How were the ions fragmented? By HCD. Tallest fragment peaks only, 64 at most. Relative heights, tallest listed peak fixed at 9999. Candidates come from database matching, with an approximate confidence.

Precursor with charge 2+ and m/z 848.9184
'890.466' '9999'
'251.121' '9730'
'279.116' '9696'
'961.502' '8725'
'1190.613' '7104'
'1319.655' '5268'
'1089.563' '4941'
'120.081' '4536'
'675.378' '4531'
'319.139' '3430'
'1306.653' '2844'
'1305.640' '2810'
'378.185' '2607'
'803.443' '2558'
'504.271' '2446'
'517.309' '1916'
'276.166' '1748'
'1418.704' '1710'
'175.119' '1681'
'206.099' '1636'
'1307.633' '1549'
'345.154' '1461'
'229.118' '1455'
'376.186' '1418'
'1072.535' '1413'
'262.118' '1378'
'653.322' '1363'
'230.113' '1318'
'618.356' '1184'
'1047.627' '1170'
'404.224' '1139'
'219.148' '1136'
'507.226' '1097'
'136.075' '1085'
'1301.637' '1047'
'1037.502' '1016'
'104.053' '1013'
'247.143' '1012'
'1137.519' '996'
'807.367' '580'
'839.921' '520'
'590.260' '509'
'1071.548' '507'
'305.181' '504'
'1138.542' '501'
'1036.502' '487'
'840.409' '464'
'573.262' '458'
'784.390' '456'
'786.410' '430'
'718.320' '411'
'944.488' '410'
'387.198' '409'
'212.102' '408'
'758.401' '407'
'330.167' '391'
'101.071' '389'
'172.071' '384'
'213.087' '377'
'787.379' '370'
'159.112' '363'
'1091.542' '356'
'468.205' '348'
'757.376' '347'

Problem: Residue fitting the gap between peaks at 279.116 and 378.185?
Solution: Spacing 99.069 -> valine (V), residue mass 99.068.

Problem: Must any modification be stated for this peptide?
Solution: None to report.

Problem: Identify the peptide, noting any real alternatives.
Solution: MFVETQASQGTLQTR, 0.99

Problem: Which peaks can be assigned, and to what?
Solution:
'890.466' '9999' y8
'251.121' '9730' a2
'279.116' '9696' b2
'961.502' '8725' y9
'1190.613' '7104' y11
'1319.655' '5268' y12
'1089.563' '4941' y10
'120.081' '4536' Imm-F
'675.378' '4531' y6
'319.139' '3430' none
'1306.653' '2844' none
'1305.640' '2810' none
'378.185' '2607' b3
'803.443' '2558' none
'504.271' '2446' none
'517.309' '1916' y4
'276.166' '1748' y2
'1418.704' '1710' none
'175.119' '1681' y1
'206.099' '1636' none
'1307.633' '1549' none
'345.154' '1461' none
'229.118' '1455' internal VE
'376.186' '1418' internal FVE
'1072.535' '1413' y10-NH3
'262.118' '1378' none
'653.322' '1363' none
'230.113' '1318' internal TQ
'618.356' '1184' y5
'1047.627' '1170' none
'404.224' '1139' y3
'219.148' '1136' internal FV-CO
'507.226' '1097' b4
'136.075' '1085' none
'1301.637' '1047' y12-H2O
'1037.502' '1016' none
'104.053' '1013' Imm-M
'247.143' '1012' internal FV
'1137.519' '996' none
'807.367' '580' b7
'839.921' '520' parent-H2O++
'590.260' '509' b5-H2O
'1071.548' '507' y10-H2O
'305.181' '504' none
'1138.542' '501' none
'1036.502' '487' none
'840.409' '464' parent-NH3++
'573.262' '458' none
'784.390' '456' none
'786.410' '430' y7-NH3
'718.320' '411' b6-H2O
'944.488' '410' none
'387.198' '409' y3-NH3
'212.102' '408' internal TQ-H2O
'758.401' '407' none
'330.167' '391' internal VET
'101.071' '389' Imm-Q
'172.071' '384' none
'213.087' '377' none
'787.379' '370' none
'159.112' '363' none
'1091.542' '356' none
'468.205' '348' none
'757.376' '347' none

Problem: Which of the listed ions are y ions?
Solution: y1, y2, y3, y4, y5, y6, y8, y9, y10, y11 and y12.

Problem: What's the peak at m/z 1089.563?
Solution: m/z 1089.563 is assigned as y10, that is, the last 10 residues (QASQGTLQTR), charge 1+.

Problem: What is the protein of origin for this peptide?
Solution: DNA-dependent protein kinase catalytic subunit (PRKDC, P78527), residues 2605 to 2619.